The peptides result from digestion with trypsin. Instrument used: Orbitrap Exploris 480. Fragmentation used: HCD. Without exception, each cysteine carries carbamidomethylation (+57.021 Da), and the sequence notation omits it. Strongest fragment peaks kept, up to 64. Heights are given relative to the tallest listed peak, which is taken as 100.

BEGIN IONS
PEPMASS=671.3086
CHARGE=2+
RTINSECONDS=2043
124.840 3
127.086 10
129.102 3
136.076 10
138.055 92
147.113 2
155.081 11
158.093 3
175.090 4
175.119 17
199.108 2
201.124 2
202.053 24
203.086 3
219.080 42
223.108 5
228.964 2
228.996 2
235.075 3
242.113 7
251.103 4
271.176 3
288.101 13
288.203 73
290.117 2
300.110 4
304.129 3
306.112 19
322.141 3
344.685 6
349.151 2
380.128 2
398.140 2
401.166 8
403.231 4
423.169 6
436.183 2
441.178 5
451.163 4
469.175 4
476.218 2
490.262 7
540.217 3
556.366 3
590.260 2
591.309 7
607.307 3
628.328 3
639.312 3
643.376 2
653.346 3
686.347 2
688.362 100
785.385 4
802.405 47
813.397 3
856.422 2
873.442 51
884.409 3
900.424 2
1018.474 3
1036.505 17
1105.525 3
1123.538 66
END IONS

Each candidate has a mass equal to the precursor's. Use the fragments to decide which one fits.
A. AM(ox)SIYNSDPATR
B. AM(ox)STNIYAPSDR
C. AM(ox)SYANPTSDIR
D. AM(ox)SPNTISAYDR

The answer is C, AM(ox)SYANPTSDIR.

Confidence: firm
Peak assignments: 688.362 = y6; 288.203 = y2; 1123.538 = y10; 873.442 = y8; 802.405 = y7; 219.080 = b2; 306.112 = b3; 1036.505 = y9; 175.119 = y1; 288.101 = b3-H2O; 155.081 = b2-CH4SO; 136.076 = immonium Y; 401.166 = PTSD internal; 490.262 = y4; 242.113 = b3-CH4SO; 591.309 = y5; 344.685 = y6²⁺; 223.108 = SY-CO internal; 441.178 = a4; 469.175 = b4; 451.163 = b4-H2O; 251.103 = SY internal; 785.385 = y7-NH3; 403.231 = y3; 158.093 = y1-NH3; 1105.525 = y10-H2O; 271.176 = y2-NH3; 540.217 = b5; 322.141 = SYA internal; 235.075 = M(ox)S internal; 639.312 = precursor-CH4SO²⁺; 304.129 = SYA-H2O internal; 349.151 = YAN internal; 856.422 = y8-NH3; 590.260 = b6-CH4SO; 380.128 = M(ox)SY-H2O internal; 398.140 = M(ox)SY internal; 436.183 = SYAN internal; 199.108 = PT internal